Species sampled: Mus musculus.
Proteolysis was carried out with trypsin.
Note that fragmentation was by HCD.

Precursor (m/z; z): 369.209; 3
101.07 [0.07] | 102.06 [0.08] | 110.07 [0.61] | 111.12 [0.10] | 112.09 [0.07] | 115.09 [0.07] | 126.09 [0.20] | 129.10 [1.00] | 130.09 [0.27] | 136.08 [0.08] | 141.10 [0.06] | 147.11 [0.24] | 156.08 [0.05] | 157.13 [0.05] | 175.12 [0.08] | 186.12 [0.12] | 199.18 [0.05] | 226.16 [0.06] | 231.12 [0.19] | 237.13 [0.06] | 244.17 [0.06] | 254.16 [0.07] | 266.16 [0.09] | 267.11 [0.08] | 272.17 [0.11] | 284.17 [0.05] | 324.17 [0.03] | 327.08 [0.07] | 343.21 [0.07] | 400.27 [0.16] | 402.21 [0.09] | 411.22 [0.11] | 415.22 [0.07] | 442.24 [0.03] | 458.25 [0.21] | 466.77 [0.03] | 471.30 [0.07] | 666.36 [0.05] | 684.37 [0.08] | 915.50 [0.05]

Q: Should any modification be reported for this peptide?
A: None to report.

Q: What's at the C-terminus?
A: Lysine [K].

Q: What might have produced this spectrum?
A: VGKHELTGHK
Confidence in the match: confident
Lower-ranked matches: none

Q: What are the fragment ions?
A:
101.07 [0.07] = ? | 102.06 [0.08] = imm(E) | 110.07 [0.61] = imm(H) | 111.12 [0.10] = ? | 112.09 [0.07] = ? | 115.09 [0.07] = ? | 126.09 [0.20] = ? | 129.10 [1.00] = a2 | 130.09 [0.27] = y1-NH3 | 136.08 [0.08] = ? | 141.10 [0.06] = ? | 147.11 [0.24] = y1 | 156.08 [0.05] = ? | 157.13 [0.05] = ? | 175.12 [0.08] = ? | 186.12 [0.12] = internal-GK | 199.18 [0.05] = ? | 226.16 [0.06] = ? | 231.12 [0.19] = ? | 237.13 [0.06] = ? | 244.17 [0.06] = ? | 254.16 [0.07] = ? | 266.16 [0.09] = y2-H2O | 267.11 [0.08] = internal-HE | 272.17 [0.11] = ? | 284.17 [0.05] = y2 | 324.17 [0.03] = y3-NH3 | 327.08 [0.07] = ? | 343.21 [0.07] = ? | 400.27 [0.16] = ? | 402.21 [0.09] = y7-H2O^2+ | 411.22 [0.11] = y7^2+ | 415.22 [0.07] = ? | 442.24 [0.03] = y4 | 458.25 [0.21] = ? | 466.77 [0.03] = ? | 471.30 [0.07] = ? | 666.36 [0.05] = y6-H2O | 684.37 [0.08] = y6 | 915.50 [0.05] = ?

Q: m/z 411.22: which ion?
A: mz=411.22; ion=y7^2+; description=the last 7 residues (HELTGHK), charge 2+

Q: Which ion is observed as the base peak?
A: m/z 129.10 is a2: the first 2 residues (VG), charge 1+, minus CO.

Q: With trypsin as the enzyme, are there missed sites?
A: 1 in total, after K3.

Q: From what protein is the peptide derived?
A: 5'-AMP-activated protein kinase catalytic subunit alpha-1 (Prkaa1, Q5EG47), residues 43 to 52.